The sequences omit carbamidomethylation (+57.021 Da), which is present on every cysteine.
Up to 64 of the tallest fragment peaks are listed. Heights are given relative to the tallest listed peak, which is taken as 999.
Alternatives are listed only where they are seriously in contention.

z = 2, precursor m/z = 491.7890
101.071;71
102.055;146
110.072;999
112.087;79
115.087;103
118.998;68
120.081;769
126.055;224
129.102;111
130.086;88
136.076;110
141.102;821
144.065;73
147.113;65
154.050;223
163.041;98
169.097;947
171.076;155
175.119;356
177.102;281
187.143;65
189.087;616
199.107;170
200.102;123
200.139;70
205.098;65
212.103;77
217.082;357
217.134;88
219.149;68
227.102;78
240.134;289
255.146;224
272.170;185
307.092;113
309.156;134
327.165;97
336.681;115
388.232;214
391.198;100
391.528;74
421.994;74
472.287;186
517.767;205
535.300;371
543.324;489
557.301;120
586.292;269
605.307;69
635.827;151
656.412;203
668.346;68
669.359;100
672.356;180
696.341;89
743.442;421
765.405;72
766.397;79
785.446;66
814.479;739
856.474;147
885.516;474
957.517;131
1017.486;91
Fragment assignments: 175.12: y1 +R, 272.17: y2 +P, 472.29: y4 +SL, 543.32: y5 +A, 656.41: y6 +L, 743.44: y7 +S, 814.48: y8 +A, 885.52: y9 +A, 169.10: b2 +PA, 240.13: b3 +A, 327.17: b4 +S, 255.15: y2-NH3, 309.16: b4-H2O, 141.10: a2, 112.09: imm(R-NH3)
Interpretation: PAASLASLPR
ID confidence: 99%
Modifications: none | Molecular formula: C43H75N13O13 | Theoretical neutral mass: 981.5607 Da | Precursor error: +2.8 ppm | Cleavages seen: 8 of 9 | Source protein: EF-hand domain-containing protein (CHLRE_02g141700v5, A0A2K3E450) | Measured neutral mass: 981.563 Da

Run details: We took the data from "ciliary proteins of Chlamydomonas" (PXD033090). Source species: Chlamydomonas reinhardtii. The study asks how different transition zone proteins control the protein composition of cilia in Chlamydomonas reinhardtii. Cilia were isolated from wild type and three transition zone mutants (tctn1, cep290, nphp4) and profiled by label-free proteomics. Proteins were digested with trypsin. Instrument and fragmentation method: Q Exactive HF, HCD.